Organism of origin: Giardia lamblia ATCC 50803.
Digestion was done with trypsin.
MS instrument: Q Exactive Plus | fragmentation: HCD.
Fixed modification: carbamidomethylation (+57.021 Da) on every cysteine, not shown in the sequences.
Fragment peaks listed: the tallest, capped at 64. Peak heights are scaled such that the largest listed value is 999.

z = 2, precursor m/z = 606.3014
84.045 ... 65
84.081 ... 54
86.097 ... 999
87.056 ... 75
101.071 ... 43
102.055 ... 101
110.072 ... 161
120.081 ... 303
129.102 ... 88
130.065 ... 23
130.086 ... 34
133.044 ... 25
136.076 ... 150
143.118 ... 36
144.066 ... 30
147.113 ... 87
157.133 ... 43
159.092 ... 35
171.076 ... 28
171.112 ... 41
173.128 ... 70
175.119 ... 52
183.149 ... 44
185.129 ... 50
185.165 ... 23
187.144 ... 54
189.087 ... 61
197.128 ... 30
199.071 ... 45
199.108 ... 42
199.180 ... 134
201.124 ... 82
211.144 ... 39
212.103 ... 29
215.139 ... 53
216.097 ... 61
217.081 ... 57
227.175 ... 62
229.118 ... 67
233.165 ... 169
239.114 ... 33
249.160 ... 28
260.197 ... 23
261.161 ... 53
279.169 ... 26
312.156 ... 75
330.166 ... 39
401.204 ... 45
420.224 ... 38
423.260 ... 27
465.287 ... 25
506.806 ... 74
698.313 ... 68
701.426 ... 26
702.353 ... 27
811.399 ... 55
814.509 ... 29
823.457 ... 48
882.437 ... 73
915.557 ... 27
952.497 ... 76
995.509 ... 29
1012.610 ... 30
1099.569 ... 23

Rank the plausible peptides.
DTLAIYDWSK
Confidence: confident, 99%
Alternative assignments: none found

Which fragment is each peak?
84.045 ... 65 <?>
84.081 ... 54 <K-NH3 immonium>
86.097 ... 999 <L/I immonium>
87.056 ... 75 <?>
101.071 ... 43 <?>
102.055 ... 101 <?>
110.072 ... 161 <?>
120.081 ... 303 <?>
129.102 ... 88 <y1-H2O>
130.065 ... 23 <?>
130.086 ... 34 <y1-NH3>
133.044 ... 25 <?>
136.076 ... 150 <Y immonium>
143.118 ... 36 <?>
144.066 ... 30 <?>
147.113 ... 87 <y1>
157.133 ... 43 <internal-LA-CO>
159.092 ... 35 <W immonium>
171.076 ... 28 <?>
171.112 ... 41 <?>
173.128 ... 70 <?>
175.119 ... 52 <?>
183.149 ... 44 <?>
185.129 ... 50 <internal-LA>
185.165 ... 23 <?>
187.144 ... 54 <internal-TL-CO>
189.087 ... 61 <a2>
197.128 ... 30 <internal-TL-H2O>
199.071 ... 45 <b2-H2O>
199.108 ... 42 <?>
199.180 ... 134 <?>
201.124 ... 82 <?>
211.144 ... 39 <?>
212.103 ... 29 <?>
215.139 ... 53 <internal-TL>
216.097 ... 61 <?>
217.081 ... 57 <b2>
227.175 ... 62 <?>
229.118 ... 67 <?>
233.165 ... 169 <?>
239.114 ... 33 <?>
249.160 ... 28 <?>
260.197 ... 23 <?>
261.161 ... 53 <?>
279.169 ... 26 <?>
312.156 ... 75 <b3-H2O>
330.166 ... 39 <b3>
401.204 ... 45 <b4>
420.224 ... 38 <y3>
423.260 ... 27 <?>
465.287 ... 25 <?>
506.806 ... 74 <?>
698.313 ... 68 <y5>
701.426 ... 26 <?>
702.353 ... 27 <?>
811.399 ... 55 <y6>
814.509 ... 29 <?>
823.457 ... 48 <?>
882.437 ... 73 <y7>
915.557 ... 27 <?>
952.497 ... 76 <?>
995.509 ... 29 <y8>
1012.610 ... 30 <?>
1099.569 ... 23 <?>
Looks chimeric with: LFEESLAYLK/2 at m/z 606.83, with 260.197 is y2; 261.161 is b2; 423.260 is y3; 823.457 is y7; 952.497 is y8; 1099.569 is y9